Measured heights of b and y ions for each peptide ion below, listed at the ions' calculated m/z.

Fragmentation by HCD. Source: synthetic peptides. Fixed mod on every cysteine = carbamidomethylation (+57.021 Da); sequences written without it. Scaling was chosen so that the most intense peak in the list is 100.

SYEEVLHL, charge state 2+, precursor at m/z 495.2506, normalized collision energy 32
132.102	5	y(1)+
251.103	29	b(2)+
269.161	100	y(2)+
380.145	4	b(3)+
382.245	27	y(3)+
451.735	2	y(7)++
481.313	14	y(4)+
509.188	2	b(4)+
610.356	27	y(5)+
739.398	66	y(6)+
902.462	2	y(7)+

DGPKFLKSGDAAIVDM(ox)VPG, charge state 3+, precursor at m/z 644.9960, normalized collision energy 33
173.092	100	y(2)+
272.160	2	y(3)+
398.203	2	b(4)+
523.269	2	b(10)++
545.272	4	b(5)+
558.788	2	b(11)++
594.306	14	b(12)++
650.848	12	b(13)++
658.356	9	b(6)+
700.383	6	b(14)++
757.896	22	b(15)++
786.451	3	b(7)+
831.414	3	b(16)++
1045.531	2	b(10)+
1116.568	2	b(11)+
1187.605	4	b(12)+
1300.690	3	b(13)+

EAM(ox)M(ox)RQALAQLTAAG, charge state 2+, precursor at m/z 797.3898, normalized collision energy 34
147.076	28	y(2)+
201.087	7	b(2)+
218.114	15	y(3)+
319.161	14	y(4)+
348.122	6	b(3)+
425.681	44	b(7)++
432.245	4	y(5)+
482.223	59	b(8)++
517.742	60	b(9)++
560.304	3	y(6)+
581.771	65	b(10)++
638.313	25	b(11)++
651.259	8	b(5)+
688.837	12	b(12)++
724.355	3	b(13)++
779.317	15	b(6)+
850.355	43	b(7)+
963.439	63	b(8)+
1034.476	100	b(9)+
1162.534	44	b(10)+
1275.618	12	b(11)+

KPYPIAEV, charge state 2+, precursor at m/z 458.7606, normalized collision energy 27
118.086	47	y(1)+
226.155	8	b(2)+
247.129	8	y(2)+
300.181	1	b(5)++
318.166	4	y(3)+
335.700	4	b(6)++
389.218	13	b(3)+
400.221	3	b(7)++
486.271	7	b(4)+
528.303	5	y(5)+
599.355	47	b(5)+
670.392	87	b(6)+
691.366	3	y(6)+
799.435	100	b(7)+

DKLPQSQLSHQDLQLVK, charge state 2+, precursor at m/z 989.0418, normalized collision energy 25
810.939	100	y(14)++
866.455	25	b(15)++
867.481	25	y(15)++
915.989	38	b(16)++
931.528	25	y(16)++
980.552	50	y(8)+

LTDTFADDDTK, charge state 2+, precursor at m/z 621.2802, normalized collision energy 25
147.113	2	y(1)+
215.139	48	b(2)+
248.160	14	y(2)+
330.166	10	b(3)+
363.187	4	y(3)+
406.177	2	y(7)++
431.214	12	b(4)+
456.701	1	y(8)++
478.214	8	y(4)+
514.214	2	y(9)++
564.738	5	y(10)++
578.282	5	b(5)+
593.241	15	y(5)+
649.319	2	b(6)+
664.278	50	y(6)+
811.347	47	y(7)+
912.395	34	y(8)+
994.400	3	b(9)+
1027.422	100	y(9)+
1128.469	31	y(10)+

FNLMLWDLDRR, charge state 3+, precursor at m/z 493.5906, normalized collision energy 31
166.114	5	y(2)++
175.119	10	y(1)+
262.119	36	b(2)+
280.169	14	y(4)++
331.220	24	y(2)+
337.683	4	y(5)++
375.203	5	b(3)+
430.722	19	y(6)++
487.264	66	y(7)++
552.785	61	y(8)++
559.331	6	y(4)+
609.327	100	y(9)++
666.348	63	y(10)++
674.358	3	y(5)+
860.437	1	y(6)+

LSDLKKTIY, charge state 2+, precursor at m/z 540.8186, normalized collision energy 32
182.081	61	y(1)+
201.123	40	b(2)+
295.165	13	y(2)+
316.150	42	b(3)+
383.247	28	y(6)++
393.740	14	b(7)++
396.213	1	y(3)+
429.234	9	b(4)+
440.761	32	y(7)++
450.282	25	b(8)++
484.277	100	y(8)++
524.308	31	y(4)+
557.329	5	b(5)+
652.403	41	y(5)+
685.424	14	b(6)+
765.487	24	y(6)+
786.472	82	b(7)+
880.514	31	y(7)+
899.556	17	b(8)+
967.546	36	y(8)+

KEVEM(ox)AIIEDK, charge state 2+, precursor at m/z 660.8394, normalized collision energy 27
147.113	34	y(1)+
258.145	14	b(2)+
262.140	100	y(2)+
357.213	22	b(3)+
391.182	40	y(3)+
409.210	3	b(7)++
465.752	1	b(8)++
486.256	15	b(4)+
504.266	47	y(4)+
532.271	2	y(9)++
596.792	3	y(10)++
617.350	15	y(5)+
633.291	7	b(5)+
688.388	21	y(6)+
704.328	17	b(6)+
817.412	41	b(7)+
835.423	21	y(7)+
930.496	34	b(8)+
964.466	33	y(8)+
1059.539	40	b(9)+
1063.534	63	y(9)+
1174.566	35	b(10)+
1192.577	56	y(10)+

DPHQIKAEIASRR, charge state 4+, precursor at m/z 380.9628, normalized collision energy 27
175.119	6	y(1)+
213.087	3	b(2)+
245.148	2	y(4)++
268.156	1	y(7)+++
301.690	17	y(5)++
310.854	2	y(8)+++
348.549	3	y(9)+++
350.146	3	b(3)+
366.212	17	y(6)++
391.235	5	y(10)+++
401.730	76	y(7)++
418.252	1	y(3)+
436.921	100	y(11)+++
465.778	19	y(8)++
469.272	8	y(12)+++
478.204	3	b(4)+
489.289	3	y(4)+
522.320	12	y(9)++
586.349	14	y(10)++
591.289	1	b(5)+
654.878	1	y(11)++

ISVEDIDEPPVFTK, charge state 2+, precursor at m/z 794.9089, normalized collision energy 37
147.113	7	y(1)+
201.123	32	b(2)+
248.160	10	y(2)+
300.192	1	b(3)+
395.229	22	y(3)+
429.234	4	b(4)+
494.297	2	y(4)+
544.261	4	b(5)+
591.350	16	y(5)+
688.403	100	y(6)+
817.445	8	y(7)+
932.472	13	y(8)+
1045.556	5	y(9)+
1160.583	6	y(10)+
1289.626	4	y(11)+

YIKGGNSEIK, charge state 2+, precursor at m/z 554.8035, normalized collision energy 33
147.113	40	y(1)+
260.197	24	y(2)+
277.155	13	b(2)+
389.239	4	y(3)+
416.730	72	y(8)++
473.272	14	y(9)++
647.336	10	y(6)+
704.357	85	y(7)+
832.452	100	y(8)+
849.410	18	b(8)+
945.536	6	y(9)+
962.494	8	b(9)+

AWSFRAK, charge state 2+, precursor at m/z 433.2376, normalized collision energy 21
147.113	2	y(1)+
258.124	39	b(2)+
304.679	2	y(5)++
345.156	2	b(3)+
374.251	1	y(3)+
397.719	21	y(6)++
521.319	9	y(4)+
608.352	100	y(5)+
648.325	1	b(5)+
719.362	3	b(6)+
794.431	2	y(6)+